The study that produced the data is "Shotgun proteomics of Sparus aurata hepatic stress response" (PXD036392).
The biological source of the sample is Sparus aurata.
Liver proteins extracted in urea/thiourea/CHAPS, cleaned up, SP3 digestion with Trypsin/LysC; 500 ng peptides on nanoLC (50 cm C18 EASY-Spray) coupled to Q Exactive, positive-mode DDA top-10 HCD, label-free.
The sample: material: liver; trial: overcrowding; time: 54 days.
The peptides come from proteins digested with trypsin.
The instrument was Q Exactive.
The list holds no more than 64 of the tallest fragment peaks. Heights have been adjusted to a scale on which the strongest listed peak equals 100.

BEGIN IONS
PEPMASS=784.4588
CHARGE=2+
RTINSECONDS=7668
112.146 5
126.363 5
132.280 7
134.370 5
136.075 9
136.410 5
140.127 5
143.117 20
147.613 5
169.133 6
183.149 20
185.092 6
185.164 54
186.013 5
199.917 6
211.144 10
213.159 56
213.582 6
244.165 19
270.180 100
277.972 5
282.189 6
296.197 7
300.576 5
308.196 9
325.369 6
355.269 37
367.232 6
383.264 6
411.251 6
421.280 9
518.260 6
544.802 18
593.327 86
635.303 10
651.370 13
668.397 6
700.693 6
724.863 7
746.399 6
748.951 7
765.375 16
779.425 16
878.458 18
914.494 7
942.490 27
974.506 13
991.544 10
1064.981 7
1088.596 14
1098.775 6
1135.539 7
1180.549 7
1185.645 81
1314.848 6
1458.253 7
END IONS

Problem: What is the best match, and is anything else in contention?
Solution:
1. VLGIPPILTEQYPK: 99%

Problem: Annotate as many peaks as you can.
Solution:
136.075 → imm. Y
183.149 → internal IP-28
185.164 → a2
211.144 → internal IP
213.159 → b2
244.165 → y2
270.180 → b3
308.196 → internal IPP
355.269 → a4
383.264 → b4
421.280 → internal IPPI
518.260 → y4-17
544.802 → y9^2+
593.327 → y10^2+
651.370 → internal PPILTE
765.375 → y6
878.458 → y7
991.544 → y8
1088.596 → y9
1185.645 → y10

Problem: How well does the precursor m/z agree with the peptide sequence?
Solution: +0.6 ppm, based on a calculated m/z of 784.4583.

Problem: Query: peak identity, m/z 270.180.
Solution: The peak at m/z 270.180 is b3: the first 3 residues (VLG), charge 1+.

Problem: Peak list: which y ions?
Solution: y2, y6, y7, y8, y9 and y10.